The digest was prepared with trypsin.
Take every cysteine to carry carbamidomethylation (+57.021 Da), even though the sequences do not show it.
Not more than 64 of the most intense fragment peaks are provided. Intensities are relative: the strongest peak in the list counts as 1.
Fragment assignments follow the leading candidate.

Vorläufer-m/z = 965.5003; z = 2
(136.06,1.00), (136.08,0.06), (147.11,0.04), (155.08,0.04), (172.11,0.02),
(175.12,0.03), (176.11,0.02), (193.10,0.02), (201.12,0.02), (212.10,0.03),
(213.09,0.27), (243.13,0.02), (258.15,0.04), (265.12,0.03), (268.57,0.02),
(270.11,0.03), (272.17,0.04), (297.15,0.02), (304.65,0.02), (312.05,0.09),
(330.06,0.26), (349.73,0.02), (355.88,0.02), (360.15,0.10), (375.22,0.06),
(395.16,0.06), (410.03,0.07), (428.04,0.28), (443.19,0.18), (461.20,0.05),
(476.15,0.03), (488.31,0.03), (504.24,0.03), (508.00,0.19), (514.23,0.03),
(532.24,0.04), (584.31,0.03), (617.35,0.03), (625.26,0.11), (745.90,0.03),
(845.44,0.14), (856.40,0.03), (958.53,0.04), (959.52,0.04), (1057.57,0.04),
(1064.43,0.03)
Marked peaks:
147.11 → y(1) +K
375.22 → y(3) +VE
488.31 → y(4) +I
617.35 → y(5) +E
845.44 → y(8) +GNG
958.53 → y(9) +L
1057.57 → y(10) +V
297.15 → b(3) +QAP
258.15 → y(2)-H2O
395.16 → b(4)-NH3
856.40 → b(9)-NH3
172.11 → a(2)
Interpretation: QAPDFTAAAVLGNGEIVEK
Conf.: 0.90
Mods: none
Molecular formula: C85H136N22O29
Explained intensity: 14%
Cleavages seen: 8 of 18
Order taken from the database: Q1-P3, D4-A9, G12-G14, V17-E18